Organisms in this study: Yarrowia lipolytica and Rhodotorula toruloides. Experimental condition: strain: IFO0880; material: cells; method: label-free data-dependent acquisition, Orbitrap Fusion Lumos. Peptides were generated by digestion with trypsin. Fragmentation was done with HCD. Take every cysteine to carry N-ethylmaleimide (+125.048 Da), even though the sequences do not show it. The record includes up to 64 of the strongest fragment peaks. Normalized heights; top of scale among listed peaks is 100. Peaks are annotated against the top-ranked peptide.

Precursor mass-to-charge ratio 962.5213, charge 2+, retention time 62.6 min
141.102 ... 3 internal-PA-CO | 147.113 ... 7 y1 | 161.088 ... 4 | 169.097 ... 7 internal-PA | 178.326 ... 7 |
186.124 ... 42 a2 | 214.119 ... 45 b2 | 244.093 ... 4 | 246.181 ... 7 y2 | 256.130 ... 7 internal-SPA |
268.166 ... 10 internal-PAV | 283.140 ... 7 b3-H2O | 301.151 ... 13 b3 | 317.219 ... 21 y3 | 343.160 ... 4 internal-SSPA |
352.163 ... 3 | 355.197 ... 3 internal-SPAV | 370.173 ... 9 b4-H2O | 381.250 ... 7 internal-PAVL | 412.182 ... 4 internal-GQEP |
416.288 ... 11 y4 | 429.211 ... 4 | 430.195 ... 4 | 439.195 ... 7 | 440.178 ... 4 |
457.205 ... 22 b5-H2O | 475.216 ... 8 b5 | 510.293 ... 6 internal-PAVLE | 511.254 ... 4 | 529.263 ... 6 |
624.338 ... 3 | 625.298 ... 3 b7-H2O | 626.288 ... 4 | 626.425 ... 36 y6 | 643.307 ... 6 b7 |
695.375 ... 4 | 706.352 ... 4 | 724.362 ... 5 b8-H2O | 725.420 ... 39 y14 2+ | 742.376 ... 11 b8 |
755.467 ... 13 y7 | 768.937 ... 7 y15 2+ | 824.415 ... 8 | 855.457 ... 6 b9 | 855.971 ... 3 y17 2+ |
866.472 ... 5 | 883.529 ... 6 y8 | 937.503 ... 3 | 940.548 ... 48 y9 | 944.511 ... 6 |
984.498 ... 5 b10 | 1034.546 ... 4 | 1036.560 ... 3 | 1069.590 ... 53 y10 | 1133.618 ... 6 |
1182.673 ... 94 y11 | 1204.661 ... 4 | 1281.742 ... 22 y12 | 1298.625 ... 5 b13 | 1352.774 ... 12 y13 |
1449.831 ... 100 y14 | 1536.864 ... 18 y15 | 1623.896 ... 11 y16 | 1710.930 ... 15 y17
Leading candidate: NVSSSPAVLEGQEPIVAVK
Estimated probability: 99%
Also possible: n/a
Mods: none | Molecular formula: C84H142N22O29 | Calculated monoisotopic mass: 1923.0313 Da | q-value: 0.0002